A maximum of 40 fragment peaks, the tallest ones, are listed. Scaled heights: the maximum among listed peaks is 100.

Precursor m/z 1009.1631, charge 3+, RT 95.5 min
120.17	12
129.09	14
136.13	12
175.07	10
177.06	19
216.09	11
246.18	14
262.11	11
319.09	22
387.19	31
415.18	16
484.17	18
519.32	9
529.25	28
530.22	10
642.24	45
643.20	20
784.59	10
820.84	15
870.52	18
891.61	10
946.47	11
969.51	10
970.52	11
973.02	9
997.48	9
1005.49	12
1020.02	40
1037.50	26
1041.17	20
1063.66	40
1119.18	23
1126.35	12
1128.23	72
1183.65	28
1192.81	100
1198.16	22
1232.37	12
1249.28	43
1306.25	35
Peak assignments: 246.18 = y2 +VK; 519.32 = y5 +SAD; 1037.50 = y9; 820.84 = y14(2+); 870.52 = y15(2+) +V; 1020.02 = y18(2+) +GEL; 1063.66 = y19(2+) +S; 1128.23 = y20(2+) +E; 1192.81 = y21(2+) +E; 1249.28 = y22(2+) +L; 1306.25 = y23(2+) +N; 415.18 = b4; 529.25 = b5 +N; 642.24 = b6 +L; 129.09 = y1-H2O; 1119.18 = y20-H2O(2+); 1183.65 = y21-H2O(2+); 969.51 = b9-H2O; 387.19 = a4; 120.17 = Imm-F; 530.22 = b5 M+1; 643.20 = b6 M+1
Peptide candidates:
  [-17.0265]-QVGFNLEESGELVNLFNDPQRHSADVK [probable]
Modifications: cyclisation to pyroglutamate on the N-terminus
Formula: C132H201N37O45
Calculated mass: 3024.4577 Da
Backbone bonds with an ion: 11 of 26
Precursor neutral mass: 3024.467 Da
Order not fixed by the main ion series: Q1-F4, G10-L12, N14-D18, P19-H22, S23-D25, V26-K27

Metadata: The protein sample was treated with trypsin for digestion. Recorded with HCD fragmentation (instrument: Orbitrap Fusion). Fragment masses are of low resolution, good to about 0.5 m/z.